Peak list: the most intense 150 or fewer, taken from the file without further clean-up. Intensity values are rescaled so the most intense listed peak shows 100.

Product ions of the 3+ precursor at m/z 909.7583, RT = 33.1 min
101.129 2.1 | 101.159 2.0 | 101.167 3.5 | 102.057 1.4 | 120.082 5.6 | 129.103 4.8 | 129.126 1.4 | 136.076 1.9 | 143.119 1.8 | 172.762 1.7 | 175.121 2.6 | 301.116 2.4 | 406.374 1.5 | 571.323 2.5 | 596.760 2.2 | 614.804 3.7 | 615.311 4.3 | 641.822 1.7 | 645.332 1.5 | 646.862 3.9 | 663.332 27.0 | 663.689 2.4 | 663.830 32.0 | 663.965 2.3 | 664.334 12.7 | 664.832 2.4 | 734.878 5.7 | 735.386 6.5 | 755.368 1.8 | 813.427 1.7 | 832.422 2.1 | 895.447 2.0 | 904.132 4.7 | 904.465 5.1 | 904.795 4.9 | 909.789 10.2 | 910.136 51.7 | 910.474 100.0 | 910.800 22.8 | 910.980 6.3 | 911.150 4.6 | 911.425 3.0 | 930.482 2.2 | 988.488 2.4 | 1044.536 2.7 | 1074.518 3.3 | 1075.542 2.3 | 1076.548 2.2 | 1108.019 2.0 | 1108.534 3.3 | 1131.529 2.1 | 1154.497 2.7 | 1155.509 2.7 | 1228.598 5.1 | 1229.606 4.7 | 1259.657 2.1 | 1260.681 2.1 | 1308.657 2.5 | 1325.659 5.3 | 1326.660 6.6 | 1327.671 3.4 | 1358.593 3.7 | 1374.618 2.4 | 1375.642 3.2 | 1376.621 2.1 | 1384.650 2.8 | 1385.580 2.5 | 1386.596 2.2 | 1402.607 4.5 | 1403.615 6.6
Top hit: YFREDWQEFTPPGPENYPELGR - probable
PTMs: none
Calculated monoisotopic mass: 2726.2401 Da
Precursor error: +4.7 ppm
Intensity explained: 33%
From protein: FtsK gamma domain protein (DEACI_2087, A0A8S0X574)
Taxon: Acididesulfobacillus acetoxydans
Neutral mass: 2726.253 Da
Explained peaks:
663.830  y12²⁺ 13C
663.332  y12²⁺
664.334  y12²⁺ 13C2
1326.660  y12 13C
1403.615  b10 13C
120.082  Imm-F
1325.659  y12
1228.598  y11
1229.606  y11 13C
1402.607  b10
615.311  y11²⁺ 13C
614.804  y11²⁺
1327.671  y12 13C2
1074.518  y9
1154.497  b8
1155.509  b8 13C
175.121  y1
1385.580  b10-NH3
571.323  y5
664.832  y12²⁺ 13C3
1374.618  a10
1131.529  y10
136.076  Imm-Y
102.057  Imm-E

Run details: Sample from Acididesulfobacillus acetoxydans. Recorded for this sample: strain: DSM 29876; material: cells; medium: anoxic basal medium with glycerol and yeast extract; time: mid-exponential phase; treatment: nitrate as electron acceptor (20 mM nitrate). The proteins were cleaved with trypsin. Acquired on Orbitrap Exploris 480 with HCD.